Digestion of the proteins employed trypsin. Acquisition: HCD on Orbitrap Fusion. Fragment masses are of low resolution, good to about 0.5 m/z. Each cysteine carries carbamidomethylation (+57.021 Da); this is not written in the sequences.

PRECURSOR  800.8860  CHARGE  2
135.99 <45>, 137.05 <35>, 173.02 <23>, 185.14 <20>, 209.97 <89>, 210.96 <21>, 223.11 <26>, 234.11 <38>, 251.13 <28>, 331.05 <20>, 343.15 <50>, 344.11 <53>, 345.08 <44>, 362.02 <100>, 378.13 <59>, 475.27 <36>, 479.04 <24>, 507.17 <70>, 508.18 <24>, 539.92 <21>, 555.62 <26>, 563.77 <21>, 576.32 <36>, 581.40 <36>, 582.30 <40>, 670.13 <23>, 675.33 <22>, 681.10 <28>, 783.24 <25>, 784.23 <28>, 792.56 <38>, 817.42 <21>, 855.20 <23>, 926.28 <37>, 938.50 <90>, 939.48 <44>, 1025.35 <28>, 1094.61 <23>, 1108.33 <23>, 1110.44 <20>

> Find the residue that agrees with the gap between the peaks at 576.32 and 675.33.
The residue mass of valine (V) is 99.07, which matches the gap of 99.01.

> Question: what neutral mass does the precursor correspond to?
Take the m/z, subtract 1.00728, multiply what remains by 2, and you get 1599.757 Da.

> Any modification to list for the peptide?
Yes, cyclisation to pyroglutamate on the N-terminus.

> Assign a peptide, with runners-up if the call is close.
[Gln->pyro-Glu]-QEHEYNAAVTIQSK
ID confidence: high, 99%
Alternative assignments: none found

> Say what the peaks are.
234.11: y2; 362.02: y3; 475.27: y4; 576.32: y5; 675.33: y6; 817.42: y8; 1094.61: y10; 681.10: y12++; 378.13: b3; 507.17: b4; 670.13: b5; 784.23: b6; 855.20: b7; 926.28: b8; 1025.35: b9; 563.77: b10++; 223.11: b2-H2O; 135.99: Y immonium; 508.18: b4 isotope

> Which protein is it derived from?
Myosin-2 (MYO2, P19524), residues 877 to 890.

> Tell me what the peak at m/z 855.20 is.
The peak at m/z 855.20 is assigned to b7, which represents the first 7 residues (QEHEYNA), charge 1+.

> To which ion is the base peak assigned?
Assignment for m/z 362.02: y3, i.e. the last 3 residues (QSK), charge 1+.

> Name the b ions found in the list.
b3, b4, b5, b6, b7, b8, b9 and b10.